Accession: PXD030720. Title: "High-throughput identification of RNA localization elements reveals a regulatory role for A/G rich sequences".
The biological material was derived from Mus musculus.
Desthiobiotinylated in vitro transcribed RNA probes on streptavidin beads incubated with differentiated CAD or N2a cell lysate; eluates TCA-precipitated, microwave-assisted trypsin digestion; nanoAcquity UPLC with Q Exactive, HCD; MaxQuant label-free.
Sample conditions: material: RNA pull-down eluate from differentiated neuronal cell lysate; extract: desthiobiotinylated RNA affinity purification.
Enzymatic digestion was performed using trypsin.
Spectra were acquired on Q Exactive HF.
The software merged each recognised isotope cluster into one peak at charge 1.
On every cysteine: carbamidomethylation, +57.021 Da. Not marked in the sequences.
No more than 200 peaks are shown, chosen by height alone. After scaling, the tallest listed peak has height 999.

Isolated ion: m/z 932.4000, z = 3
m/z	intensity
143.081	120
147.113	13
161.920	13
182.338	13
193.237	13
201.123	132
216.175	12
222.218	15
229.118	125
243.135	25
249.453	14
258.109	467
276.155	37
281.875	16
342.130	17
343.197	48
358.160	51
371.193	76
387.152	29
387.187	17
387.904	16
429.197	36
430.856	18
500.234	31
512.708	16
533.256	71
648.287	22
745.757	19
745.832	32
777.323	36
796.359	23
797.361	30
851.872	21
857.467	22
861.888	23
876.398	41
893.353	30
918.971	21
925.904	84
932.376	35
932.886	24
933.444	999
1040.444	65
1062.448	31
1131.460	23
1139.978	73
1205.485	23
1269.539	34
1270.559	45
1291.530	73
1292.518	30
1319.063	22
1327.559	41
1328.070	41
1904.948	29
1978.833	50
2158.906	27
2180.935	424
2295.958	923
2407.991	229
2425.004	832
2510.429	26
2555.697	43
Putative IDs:
* AADLEDTTEEETAKDNGEVEDQEEK | 0.99
Theoretical neutral mass: 2794.1788 Da; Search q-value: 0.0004; Organism: Mus musculus; Observed mass: 2794.178 Da; Residues whose order the peaks leave open: A13-K14, D15-E18, Q22-E23
Peak identities:
ion	m/z
y20	2295.958
y21	2425.004
b3	258.109
y19	2180.935
y21-NH3	2407.991
DL-CO internal	201.123
DL internal	229.118
b2	143.081
b4	371.193
y20-NH3 2+	1139.978
y11	1291.530
y4	533.256
y18 2+	1040.444
DLE internal	358.160
y17	1978.833
a4	343.197
y7	876.398
y2	276.155
y6	777.323
ADLE internal	429.197
y22 2+	1269.539
y13 2+	745.832
b5	500.234
QEE internal	387.152
LE internal	243.135
y14 2+	796.359
y5	648.287
y15-H2O 2+	851.872
y3-H2O	387.187
y1	147.113